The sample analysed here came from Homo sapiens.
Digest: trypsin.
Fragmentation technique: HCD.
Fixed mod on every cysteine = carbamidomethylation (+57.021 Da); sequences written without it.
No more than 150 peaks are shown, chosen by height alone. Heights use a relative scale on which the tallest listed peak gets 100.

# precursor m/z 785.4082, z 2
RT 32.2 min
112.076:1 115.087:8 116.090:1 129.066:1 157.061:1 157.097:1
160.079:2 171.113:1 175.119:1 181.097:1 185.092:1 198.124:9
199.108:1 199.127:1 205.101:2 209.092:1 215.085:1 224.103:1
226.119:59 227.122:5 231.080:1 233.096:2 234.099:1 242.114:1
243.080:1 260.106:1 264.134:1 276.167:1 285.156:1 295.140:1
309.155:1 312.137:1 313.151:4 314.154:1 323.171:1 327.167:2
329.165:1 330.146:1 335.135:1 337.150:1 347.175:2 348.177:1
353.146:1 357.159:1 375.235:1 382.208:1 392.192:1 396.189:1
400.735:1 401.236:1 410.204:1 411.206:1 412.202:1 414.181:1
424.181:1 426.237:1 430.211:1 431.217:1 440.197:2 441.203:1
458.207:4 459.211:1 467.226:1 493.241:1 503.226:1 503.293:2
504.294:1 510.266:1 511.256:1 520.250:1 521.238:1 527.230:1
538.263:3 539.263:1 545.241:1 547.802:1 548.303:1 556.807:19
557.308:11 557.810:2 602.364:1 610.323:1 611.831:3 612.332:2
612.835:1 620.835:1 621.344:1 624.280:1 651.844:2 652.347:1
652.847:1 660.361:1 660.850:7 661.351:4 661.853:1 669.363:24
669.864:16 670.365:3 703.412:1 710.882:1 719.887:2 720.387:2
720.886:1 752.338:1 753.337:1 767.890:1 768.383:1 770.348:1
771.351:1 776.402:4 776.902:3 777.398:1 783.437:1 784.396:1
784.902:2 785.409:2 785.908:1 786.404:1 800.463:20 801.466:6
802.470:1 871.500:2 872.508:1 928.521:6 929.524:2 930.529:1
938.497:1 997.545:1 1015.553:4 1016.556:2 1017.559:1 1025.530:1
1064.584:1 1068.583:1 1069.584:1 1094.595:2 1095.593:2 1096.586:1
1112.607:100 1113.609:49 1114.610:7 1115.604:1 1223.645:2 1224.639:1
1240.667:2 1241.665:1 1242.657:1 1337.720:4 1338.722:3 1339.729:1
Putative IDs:
  MTPQPSGAPTVQVTR [near certain, 99%]
Modifications: none
Theoretical neutral mass: 1568.7981 Da
Explained intensity: 93%
Backbone bonds with an ion: 14 of 14
Neutral mass: 1568.802 Da
Order not fixed by the main ion series: none
Labelled peaks:
175.119 → y1
276.167 → y2
375.235 → y3
503.293 → y4
602.364 → y5
703.412 → y6
800.463 → y7
400.735 → y7++
871.500 → y8
928.521 → y9
1015.553 → y10
1112.607 → y11
556.807 → y11++
1240.667 → y12
620.835 → y12++
1337.720 → y13
669.363 → y13++
719.887 → y14++
233.096 → b2
330.146 → b3
458.207 → b4
770.348 → b8
783.437 → y7-NH3
997.545 → y10-H2O
1094.595 → y11-H2O
547.802 → y11-H2O++
1223.645 → y12-NH3
611.831 → y12-H2O++
660.361 → y13-H2O++
660.850 → y13-NH3++
710.882 → y14-H2O++
215.085 → b2-H2O
312.137 → b3-H2O
440.197 → b4-H2O
624.280 → b6-H2O
752.338 → b8-H2O
205.101 → a2
430.211 → a4
776.402 → prec-H2O++
785.409 → prec++
129.066 → internal-GA
157.097 → internal-PS-CO
171.113 → internal-TP-CO
181.097 → internal-TP-H2O
185.092 → internal-PS
198.124 → internal-PQ-CO
199.108 → internal-TP
224.103 → internal-PSG-H2O
226.119 → internal-PQ
242.114 → internal-PSG
295.140 → internal-QPS-H2O
309.155 → internal-TPQ-H2O
313.151 → internal-QPS
323.171 → internal-PQP
327.167 → internal-TPQ
410.204 → internal-PQPS
426.237 → internal-PTVQ
467.226 → internal-PQPSG
538.263 → internal-PQPSGA
199.127 → internal-PQ-CO M+1
227.122 → internal-PQ M+1
234.099 → b2 M+1
314.154 → internal-QPS M+1
401.236 → y7++ M+1
411.206 → internal-PQPS M+1
431.217 → a4 M+1
441.203 → b4-H2O M+1
459.211 → b4 M+1
504.294 → y4 M+1
539.263 → internal-PQPSGA M+1
548.303 → y11-H2O++ M+1
557.308 → y11++ M+1
557.810 → y11++ M+2
612.332 → y12-H2O++ M+1
612.835 → y12-H2O++ M+2
661.351 → y13-NH3++ M+1
661.853 → y13-NH3++ M+2
669.864 → y13++ M+1
670.365 → y13++ M+2
720.387 → y14++ M+1
720.886 → y14++ M+2
753.337 → b8-H2O M+1
771.351 → b8 M+1
776.902 → prec-H2O++ M+1
777.398 → prec-H2O++ M+2
785.908 → prec++ M+1
786.404 → prec++ M+2
801.466 → y7 M+1
802.470 → y7 M+2
872.508 → y8 M+1
929.524 → y9 M+1
930.529 → y9 M+2
1016.556 → y10 M+1
1017.559 → y10 M+2
1095.593 → y11-H2O M+1
1113.609 → y11 M+1
1114.610 → y11 M+2
1115.604 → y11 M+3
1224.639 → y12-NH3 M+1
1241.665 → y12 M+1
1242.657 → y12 M+2
1338.722 → y13 M+1
1339.729 → y13 M+2